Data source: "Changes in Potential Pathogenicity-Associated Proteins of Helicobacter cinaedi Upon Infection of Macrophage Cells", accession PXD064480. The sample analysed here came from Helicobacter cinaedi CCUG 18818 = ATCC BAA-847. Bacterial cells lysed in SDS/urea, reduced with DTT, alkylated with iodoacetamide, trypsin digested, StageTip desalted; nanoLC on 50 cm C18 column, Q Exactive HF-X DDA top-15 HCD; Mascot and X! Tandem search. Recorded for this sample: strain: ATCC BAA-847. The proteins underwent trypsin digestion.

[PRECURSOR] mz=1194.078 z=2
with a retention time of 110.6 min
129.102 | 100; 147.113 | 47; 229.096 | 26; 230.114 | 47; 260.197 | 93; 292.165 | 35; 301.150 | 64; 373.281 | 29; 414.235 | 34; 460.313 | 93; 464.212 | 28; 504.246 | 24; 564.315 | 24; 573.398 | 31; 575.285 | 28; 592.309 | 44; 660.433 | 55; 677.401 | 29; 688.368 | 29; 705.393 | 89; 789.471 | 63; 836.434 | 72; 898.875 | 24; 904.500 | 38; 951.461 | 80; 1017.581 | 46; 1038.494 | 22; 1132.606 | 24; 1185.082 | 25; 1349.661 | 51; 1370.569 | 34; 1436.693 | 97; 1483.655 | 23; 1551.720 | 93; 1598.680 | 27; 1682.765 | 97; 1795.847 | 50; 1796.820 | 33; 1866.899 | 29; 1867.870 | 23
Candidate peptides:
1) KYTQALMDSGC[+57.0215]DLDESLSILK - 99%
Elemental formula: C101H167N25O37S2; Calculated monoisotopic mass: 2386.1396 Da; Bond coverage: 16 of 20; From protein: ATP synthase subunit delta (atpH, A0AAI8MMW3); Organism: Helicobacter cinaedi; Precursor neutral mass: 2386.141 Da
Identified fragments:
129.102 | 100 <y1-H2O>; 147.113 | 47 <y1>; 229.096 | 26 <?>; 230.114 | 47 <TQ internal>; 260.197 | 93 <y2>; 292.165 | 35 <b2>; 301.150 | 64 <TQA internal>; 373.281 | 29 <y3>; 414.235 | 34 <TQAL internal>; 460.313 | 93 <y4>; 464.212 | 28 <YTQA internal>; 504.246 | 24 <b4-NH3>; 564.315 | 24 <a5>; 573.398 | 31 <y5>; 575.285 | 28 <b5-NH3>; 592.309 | 44 <b5>; 660.433 | 55 <y6>; 677.401 | 29 <a6>; 688.368 | 29 <b6-NH3>; 705.393 | 89 <b6>; 789.471 | 63 <y7>; 836.434 | 72 <b7>; 898.875 | 24 <b16-H2O 2+>; 904.500 | 38 <y8>; 951.461 | 80 <b8>; 1017.581 | 46 <y9>; 1038.494 | 22 <b9>; 1132.606 | 24 <y10>; 1185.082 | 25 <precursor-H2O 2+>; 1349.661 | 51 <y12>; 1370.569 | 34 <b12>; 1436.693 | 97 <y13>; 1483.655 | 23 <b13>; 1551.720 | 93 <y14>; 1598.680 | 27 <b14>; 1682.765 | 97 <y15>; 1795.847 | 50 <y16>; 1796.820 | 33 <?>; 1866.899 | 29 <?>; 1867.870 | 23 <?>